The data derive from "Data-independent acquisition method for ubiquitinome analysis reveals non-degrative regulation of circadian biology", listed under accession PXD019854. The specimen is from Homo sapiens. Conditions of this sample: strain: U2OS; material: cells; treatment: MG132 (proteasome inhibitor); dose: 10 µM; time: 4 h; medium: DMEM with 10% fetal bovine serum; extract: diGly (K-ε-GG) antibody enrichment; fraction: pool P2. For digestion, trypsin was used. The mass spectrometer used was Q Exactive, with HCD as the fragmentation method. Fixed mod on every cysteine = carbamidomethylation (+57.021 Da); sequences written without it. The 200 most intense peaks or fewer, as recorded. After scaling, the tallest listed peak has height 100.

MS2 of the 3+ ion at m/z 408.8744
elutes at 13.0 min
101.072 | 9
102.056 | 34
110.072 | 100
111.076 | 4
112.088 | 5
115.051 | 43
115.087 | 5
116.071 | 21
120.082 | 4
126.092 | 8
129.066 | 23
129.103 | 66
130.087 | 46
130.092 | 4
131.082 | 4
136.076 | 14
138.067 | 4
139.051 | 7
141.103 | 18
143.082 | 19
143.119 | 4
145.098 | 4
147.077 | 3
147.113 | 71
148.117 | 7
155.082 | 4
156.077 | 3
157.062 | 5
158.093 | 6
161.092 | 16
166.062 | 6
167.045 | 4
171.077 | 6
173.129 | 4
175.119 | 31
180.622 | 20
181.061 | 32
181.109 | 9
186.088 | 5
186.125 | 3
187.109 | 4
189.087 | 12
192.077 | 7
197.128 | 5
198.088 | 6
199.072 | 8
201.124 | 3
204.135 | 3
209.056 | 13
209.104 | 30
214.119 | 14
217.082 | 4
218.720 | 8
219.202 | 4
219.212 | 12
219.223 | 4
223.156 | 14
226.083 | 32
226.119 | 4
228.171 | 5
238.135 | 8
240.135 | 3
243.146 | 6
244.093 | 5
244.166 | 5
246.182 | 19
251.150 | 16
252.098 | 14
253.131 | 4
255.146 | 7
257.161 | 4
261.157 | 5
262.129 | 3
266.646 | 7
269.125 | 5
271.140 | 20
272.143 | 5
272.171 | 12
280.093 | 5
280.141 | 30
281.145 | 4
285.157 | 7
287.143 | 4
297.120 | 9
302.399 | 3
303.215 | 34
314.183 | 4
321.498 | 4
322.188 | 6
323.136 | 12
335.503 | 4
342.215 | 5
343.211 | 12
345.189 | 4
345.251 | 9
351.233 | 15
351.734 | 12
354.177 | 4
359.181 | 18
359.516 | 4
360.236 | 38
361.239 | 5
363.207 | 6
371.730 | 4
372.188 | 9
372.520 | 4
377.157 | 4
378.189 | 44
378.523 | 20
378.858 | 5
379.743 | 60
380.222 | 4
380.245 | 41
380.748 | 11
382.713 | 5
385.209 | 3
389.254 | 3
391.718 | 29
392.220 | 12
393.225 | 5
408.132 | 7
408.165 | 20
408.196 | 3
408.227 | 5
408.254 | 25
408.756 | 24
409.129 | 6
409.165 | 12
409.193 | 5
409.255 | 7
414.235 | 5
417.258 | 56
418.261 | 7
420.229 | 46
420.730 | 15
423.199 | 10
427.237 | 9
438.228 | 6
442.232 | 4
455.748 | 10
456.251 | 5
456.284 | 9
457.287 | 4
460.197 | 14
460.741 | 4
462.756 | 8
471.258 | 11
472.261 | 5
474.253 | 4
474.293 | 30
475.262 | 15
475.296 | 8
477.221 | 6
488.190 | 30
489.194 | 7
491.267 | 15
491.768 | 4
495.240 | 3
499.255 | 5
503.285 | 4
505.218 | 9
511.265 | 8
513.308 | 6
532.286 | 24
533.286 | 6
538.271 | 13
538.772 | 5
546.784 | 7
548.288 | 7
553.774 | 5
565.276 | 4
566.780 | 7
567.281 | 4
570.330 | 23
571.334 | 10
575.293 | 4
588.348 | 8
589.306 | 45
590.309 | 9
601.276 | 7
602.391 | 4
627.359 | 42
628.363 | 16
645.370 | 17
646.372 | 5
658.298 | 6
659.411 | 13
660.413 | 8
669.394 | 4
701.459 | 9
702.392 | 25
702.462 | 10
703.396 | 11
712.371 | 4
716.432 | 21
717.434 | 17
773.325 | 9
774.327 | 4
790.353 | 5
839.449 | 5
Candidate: ENAAHLGDK(gg)R, probability 0.99
Modifications: a diglycine remnant of ubiquitin on K9
Monoisotopic mass: 1223.6007 Da
Precursor mass error: +0.5 ppm
Explained intensity: 24%
Bonds covered: 9 of 9
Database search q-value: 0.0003
Fragment ions: 175.119 (y1 +R) | 417.258 (y2 +K(gg)) | 532.286 (y3 +D) | 266.646 (y3 2+) | 589.306 (y4 +G) | 702.392 (y5 +L) | 839.449 (y6 +H) | 420.229 (y6 2+) | 455.748 (y7 2+ +A) | 491.267 (y8 2+ +A) | 548.288 (y9 2+ +N) | 244.093 (b2 +EN) | 158.093 (y1-NH3) | 226.083 (b2-H2O) | 297.120 (b3-H2O) | 505.218 (b5-H2O) | 790.353 (b8-H2O) | 102.056 (a1) | 280.141 (internal-AAH) | 322.188 (internal-AHL) | 393.225 (internal-AAHL) | 423.199 (internal-HLGD) | 110.072 (imm. H) | 112.088 (imm. R-NH3) | 111.076 (imm. H M+1) | 281.145 (internal-AAH M+1) | 418.261 (y2 M+1) | 420.730 (y6 2+ M+1) | 456.251 (y7 2+ M+1) | 491.768 (y8 2+ M+1) | 533.286 (y3 M+1) | 590.309 (y4 M+1) | 703.396 (y5 M+1)
Another precursor seems to contribute: NKEVVVK, charge 2, m/z 408.25; its peaks: 147.113 (y1) | 243.146 (b2) | 246.182 (y2) | 345.251 (y3) | 372.188 (b3) | 471.258 (b4) | 570.330 (b5) | 669.394 (b6) | 701.459 (y6)